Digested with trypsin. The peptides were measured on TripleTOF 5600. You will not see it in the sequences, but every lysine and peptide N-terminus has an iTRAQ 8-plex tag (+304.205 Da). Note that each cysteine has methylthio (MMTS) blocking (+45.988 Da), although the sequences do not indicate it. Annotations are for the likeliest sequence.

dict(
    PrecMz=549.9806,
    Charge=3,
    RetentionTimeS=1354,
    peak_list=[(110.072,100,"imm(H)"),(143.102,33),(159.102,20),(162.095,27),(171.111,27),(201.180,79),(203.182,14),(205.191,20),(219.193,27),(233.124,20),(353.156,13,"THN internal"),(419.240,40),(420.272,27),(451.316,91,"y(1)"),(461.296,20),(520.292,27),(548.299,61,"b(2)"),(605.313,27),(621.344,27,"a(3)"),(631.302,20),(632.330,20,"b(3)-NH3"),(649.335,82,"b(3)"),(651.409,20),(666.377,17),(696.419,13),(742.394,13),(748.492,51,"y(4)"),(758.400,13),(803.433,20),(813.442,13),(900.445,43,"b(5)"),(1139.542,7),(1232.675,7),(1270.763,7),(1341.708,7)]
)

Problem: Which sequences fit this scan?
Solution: {"NETHNPTVK": "90%"}

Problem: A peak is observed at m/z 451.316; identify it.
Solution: That's y(1) at m/z 451.316, in other words the last residue (K), charge 1+.

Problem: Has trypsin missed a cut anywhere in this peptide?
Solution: No missed cleavages.